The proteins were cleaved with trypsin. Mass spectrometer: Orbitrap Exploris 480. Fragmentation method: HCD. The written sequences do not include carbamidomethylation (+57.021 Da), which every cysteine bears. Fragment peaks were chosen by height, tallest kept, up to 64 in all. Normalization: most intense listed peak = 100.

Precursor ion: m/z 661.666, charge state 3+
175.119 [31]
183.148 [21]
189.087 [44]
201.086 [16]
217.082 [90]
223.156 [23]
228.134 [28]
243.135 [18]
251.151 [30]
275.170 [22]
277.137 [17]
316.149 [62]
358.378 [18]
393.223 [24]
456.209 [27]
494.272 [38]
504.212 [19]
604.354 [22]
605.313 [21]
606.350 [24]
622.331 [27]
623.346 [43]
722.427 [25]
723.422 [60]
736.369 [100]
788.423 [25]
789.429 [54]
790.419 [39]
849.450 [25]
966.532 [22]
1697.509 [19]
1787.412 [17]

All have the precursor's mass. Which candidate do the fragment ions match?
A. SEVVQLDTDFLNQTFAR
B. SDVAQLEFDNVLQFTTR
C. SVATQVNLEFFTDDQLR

SEVVQLDTDFLNQTFAR, choice A. Number of matched b and y ions: 8 for A, 1 for B and 1 for C.

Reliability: 0.99
Peak assignments:
| m/z | ion |
|---|---|
| 175.119 | y1 |
| 189.087 | a2 |
| 217.082 | b2 |
| 228.134 | VQ internal |
| 316.149 | b3 |
| 393.223 | y3 |
| 494.272 | y4 |
| 605.313 | y5-NH3 |
| 622.331 | y5 |
| 736.369 | y6 |
| 849.450 | y7 |